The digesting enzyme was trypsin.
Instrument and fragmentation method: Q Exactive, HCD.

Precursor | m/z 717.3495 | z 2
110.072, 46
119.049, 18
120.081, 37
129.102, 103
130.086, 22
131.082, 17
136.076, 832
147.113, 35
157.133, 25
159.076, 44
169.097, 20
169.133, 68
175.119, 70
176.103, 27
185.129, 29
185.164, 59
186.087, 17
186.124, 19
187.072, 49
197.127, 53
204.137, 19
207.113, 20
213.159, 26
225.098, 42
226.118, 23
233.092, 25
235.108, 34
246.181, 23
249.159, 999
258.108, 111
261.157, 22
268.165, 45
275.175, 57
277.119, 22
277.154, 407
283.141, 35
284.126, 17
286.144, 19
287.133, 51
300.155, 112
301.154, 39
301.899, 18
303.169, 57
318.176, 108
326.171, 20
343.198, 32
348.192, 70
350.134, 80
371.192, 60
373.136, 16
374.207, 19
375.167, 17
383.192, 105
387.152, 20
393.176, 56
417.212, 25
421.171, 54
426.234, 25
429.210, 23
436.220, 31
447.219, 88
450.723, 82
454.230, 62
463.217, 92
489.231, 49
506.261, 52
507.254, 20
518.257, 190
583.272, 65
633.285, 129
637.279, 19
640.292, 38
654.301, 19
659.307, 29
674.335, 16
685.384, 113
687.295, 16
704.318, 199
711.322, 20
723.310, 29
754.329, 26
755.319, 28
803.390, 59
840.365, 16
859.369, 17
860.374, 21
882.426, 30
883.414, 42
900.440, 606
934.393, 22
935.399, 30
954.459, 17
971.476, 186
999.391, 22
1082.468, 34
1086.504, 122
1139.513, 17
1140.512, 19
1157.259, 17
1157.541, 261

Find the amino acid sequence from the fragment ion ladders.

At charge 2+, a precursor m/z of 717.3495 gives a neutral mass of 1432.684 Da.

y-ion series, C-terminus onward, starting at 19.018 (water plus a proton):
y1 147.113: +128.095 = K
y2 261.157: +114.044 = N
y3 318.176: +57.019 = G
y4 447.219: +129.043 = E
y5 518.257: +71.038 = A
y6 633.285: +115.028 = D
y7 704.318: +71.033 = A
y8 803.390: +99.072 = V
y9 900.440: +97.050 = P
y10 971.476: +71.036 = A
y11 1086.504: +115.028 = D
y12 1157.541: +71.037 = A
Last y ion to whole peptide (MH+): 276.15 = a gap (could be L/I + Y, in either order)

In the b series, reading runs from the N-terminus and begins at a proton (1.007):
b2 277.154: +276.147 = a gap (could be L/I + Y, in either order)
b3 348.192: +71.038 = A
b4 463.217: +115.025 = D

That gives [276.147 Da]ADAPVADAEGNK; these steps do not settle the rest.

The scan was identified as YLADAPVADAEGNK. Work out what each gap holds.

276.147 Da is YL, whose residues add up to 276.147.
Total: 1432.683 Da calculated, 1432.684 Da from the precursor.

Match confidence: secure
Marked peaks: 129.102 -> y_1-H2O; 130.086 -> y_1-NH3; 136.076 -> immonium Y; 147.113 -> y_1; 157.133 -> int LA-CO; 159.076 -> int AD-CO; 169.097 -> int AP; 169.133 -> int PV-CO; 185.129 -> int LA; 187.072 -> int AD; 197.127 -> int PV; 249.159 -> a_2; 258.108 -> int ADA; 261.157 -> y_2; 268.165 -> int APV; 277.154 -> b_2; 284.126 -> int DAP; 300.155 -> int LAD; 318.176 -> y_3; 348.192 -> b_3; 371.192 -> int LADA; 373.136 -> int DAEG; 383.192 -> int DAPV; 387.152 -> int ADAE; 429.210 -> y_4-H2O; 447.219 -> y_4; 450.723 -> y_9^2+; 454.230 -> int PVADA; 463.217 -> b_4; 518.257 -> y_5; 583.272 -> int PVADAE; 633.285 -> y_6; 687.295 -> y_7-NH3; 704.318 -> y_7; 803.390 -> y_8; 882.426 -> y_9-H2O; 883.414 -> y_9-NH3; 900.440 -> y_9; 954.459 -> y_10-NH3; 971.476 -> y_10; 1086.504 -> y_11; 1140.512 -> y_12-NH3; 1157.541 -> y_12